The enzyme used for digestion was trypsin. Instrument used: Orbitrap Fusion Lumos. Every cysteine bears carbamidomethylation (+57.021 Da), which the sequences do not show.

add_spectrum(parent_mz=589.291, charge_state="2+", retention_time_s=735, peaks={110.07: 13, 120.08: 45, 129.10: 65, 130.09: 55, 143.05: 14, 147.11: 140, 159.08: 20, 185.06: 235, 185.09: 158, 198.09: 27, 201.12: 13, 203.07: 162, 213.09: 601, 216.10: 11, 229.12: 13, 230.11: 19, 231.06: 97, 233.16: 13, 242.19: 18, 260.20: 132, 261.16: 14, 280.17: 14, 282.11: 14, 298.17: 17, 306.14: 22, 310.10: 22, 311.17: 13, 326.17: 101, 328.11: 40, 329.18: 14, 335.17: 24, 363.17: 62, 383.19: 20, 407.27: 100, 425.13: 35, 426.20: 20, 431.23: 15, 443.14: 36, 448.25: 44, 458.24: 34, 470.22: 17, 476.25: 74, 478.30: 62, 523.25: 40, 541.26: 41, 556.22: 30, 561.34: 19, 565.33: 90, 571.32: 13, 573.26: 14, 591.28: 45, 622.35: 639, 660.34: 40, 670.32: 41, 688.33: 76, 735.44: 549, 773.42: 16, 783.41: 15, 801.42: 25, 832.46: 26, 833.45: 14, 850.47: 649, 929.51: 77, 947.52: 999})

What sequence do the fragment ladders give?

Neutral precursor mass: 1176.567 Da, from m/z 589.291 at charge 2+.

The y ladder begins at 19.018 (water plus a proton) and is read from the C-terminus:
y1 147.11: +128.09 = K
y2 260.20: +113.09 = L/I
y3 407.27: +147.07 = F
y4 478.30: +71.03 = A
y5 565.33: +87.03 = S
y6 622.35: +57.02 = G
y7 735.44: +113.09 = L/I
y8 850.47: +115.03 = D
y9 947.52: +97.05 = P
The last y ion falls 230.05 short of MH+, which corresponds to possibly D + D

Reading the b ions from the N-terminus, with a proton (1.007) as the start:
b2 231.06: +230.05 = possibly D + D
b3 328.11: +97.05 = P
b4 443.14: +115.03 = D
b5 556.22: +113.08 = L/I

Partial sequence: [gap 230.05]PDLGSAFLK. I and L are not distinguished.

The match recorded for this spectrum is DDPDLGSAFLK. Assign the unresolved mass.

Gap 230.05 -> DD (230.054)
The whole peptide comes to 1176.566 Da, against 1176.567 measured.

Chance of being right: 99%
Annotation: 947.52 [y9], 850.47 [y8], 622.35 [y6], 213.09 [int. DP], 735.44 [y7], 203.07 [a2], 185.09 [int. DP-CO], 147.11 [y1], 260.20 [y2], 326.17 [int. PDL], 407.27 [y3], 231.06 [b2], 565.33 [y5], 929.51 [y9-H2O], 129.10 [y1-H2O], 478.30 [y4], 363.17 [int. GSAF], 130.09 [y1-NH3], 120.08 [F immonium], 541.26 [int. PDLGSA], 328.11 [b3], 443.14 [b4], 425.13 [b4-H2O], 556.22 [b5], 198.09 [int. GSA-H2O], 832.46 [y8-H2O], 310.10 [b3-H2O], 306.14 [int. SAF], 159.08 [int. SA], 383.19 [int. PDLG], 242.19 [y2-H2O], 470.22 [int. PDLGS], 261.16 [int. FL], 329.18 [int. LGSA], 833.45 [y8-NH3], 201.12 [int. DL-CO], 233.16 [int. FL-CO], 229.12 [int. DL], 216.10 [int. GSA]